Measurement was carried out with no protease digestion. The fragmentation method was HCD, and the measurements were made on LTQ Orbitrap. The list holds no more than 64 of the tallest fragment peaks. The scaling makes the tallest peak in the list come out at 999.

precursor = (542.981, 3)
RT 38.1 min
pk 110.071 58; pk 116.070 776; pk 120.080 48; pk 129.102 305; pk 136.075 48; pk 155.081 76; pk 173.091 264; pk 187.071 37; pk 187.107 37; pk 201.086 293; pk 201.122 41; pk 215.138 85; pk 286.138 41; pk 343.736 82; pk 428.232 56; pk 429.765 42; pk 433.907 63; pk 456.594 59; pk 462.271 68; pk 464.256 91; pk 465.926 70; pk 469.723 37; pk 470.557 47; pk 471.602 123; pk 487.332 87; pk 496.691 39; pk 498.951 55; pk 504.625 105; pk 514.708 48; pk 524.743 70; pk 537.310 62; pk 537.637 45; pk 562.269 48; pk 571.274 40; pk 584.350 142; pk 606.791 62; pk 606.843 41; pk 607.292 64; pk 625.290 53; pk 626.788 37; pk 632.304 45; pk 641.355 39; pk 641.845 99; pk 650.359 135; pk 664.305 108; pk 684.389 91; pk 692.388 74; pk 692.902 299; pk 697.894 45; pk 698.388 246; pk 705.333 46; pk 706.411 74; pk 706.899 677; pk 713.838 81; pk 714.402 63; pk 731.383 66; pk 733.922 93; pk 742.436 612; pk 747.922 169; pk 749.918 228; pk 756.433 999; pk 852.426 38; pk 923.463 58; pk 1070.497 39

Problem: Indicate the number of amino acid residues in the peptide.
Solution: Residue count: 15.

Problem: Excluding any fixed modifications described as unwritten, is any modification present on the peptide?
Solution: Nope.

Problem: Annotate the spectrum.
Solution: y1 +P = 116.070; y2 +V = 215.138; y7 = 756.433; y13^2 = 714.402; y14^2 +A = 749.918; b11^2 = 606.843; b12^2 +S = 650.359; b13^2 +I = 706.899; b12-H2O^2 = 641.355; b12-NH3^2 = 641.845; b13-H2O^2 = 697.894; b13-NH3^2 = 698.388; b14-NH3^2 = 747.922; internal VS = 187.107; internal SI = 201.122

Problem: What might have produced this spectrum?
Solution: KAVRVSTEANRSIVP
How sure: 99%
Looks chimeric with: AEVDAAM[Oxidation]AARPHSIDG/3 at m/z 542.92, with b2 = 201.086; y6 = 625.290; y8 = 852.426; y9 = 923.463; y10 = 1070.497